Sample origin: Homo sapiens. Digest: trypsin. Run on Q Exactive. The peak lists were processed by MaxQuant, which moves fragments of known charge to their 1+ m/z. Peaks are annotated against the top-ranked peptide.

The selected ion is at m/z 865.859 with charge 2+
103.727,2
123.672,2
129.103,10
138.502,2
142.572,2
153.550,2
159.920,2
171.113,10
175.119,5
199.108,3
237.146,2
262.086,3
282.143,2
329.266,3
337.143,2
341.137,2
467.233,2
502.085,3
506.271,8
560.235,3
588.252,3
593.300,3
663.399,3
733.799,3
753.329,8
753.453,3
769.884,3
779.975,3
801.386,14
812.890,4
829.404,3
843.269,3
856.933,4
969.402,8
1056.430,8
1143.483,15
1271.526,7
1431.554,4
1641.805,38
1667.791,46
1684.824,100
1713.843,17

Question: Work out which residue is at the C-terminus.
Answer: The residue is arginine (R).

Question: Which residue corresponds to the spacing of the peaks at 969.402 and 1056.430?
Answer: Delta = 87.028; match: serine (S) (residue mass 87.032).

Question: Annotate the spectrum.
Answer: [(1143.483, "y10"), (171.113, "a2"), (1056.430, "y9"), (753.329, "y6"), (969.402, "y8"), (506.271, "y4"), (1271.526, "y11"), (175.119, "y1"), (1431.554, "y12"), (199.108, "b2"), (593.300, "y5"), (588.252, "b5"), (282.143, "b3-H2O")]

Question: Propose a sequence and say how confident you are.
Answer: TPTC(cam)QSSTDC(cam)SPYAR
Certainty: very high
Not ruled out: none

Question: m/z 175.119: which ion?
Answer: Assignment for m/z 175.119: y1, i.e. the last residue (R), charge 1+.

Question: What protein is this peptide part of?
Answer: Kinesin-like protein KIF20A (KIF20A, O95235), residues 857 to 871.

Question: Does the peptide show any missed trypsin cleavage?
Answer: No missed cleavages.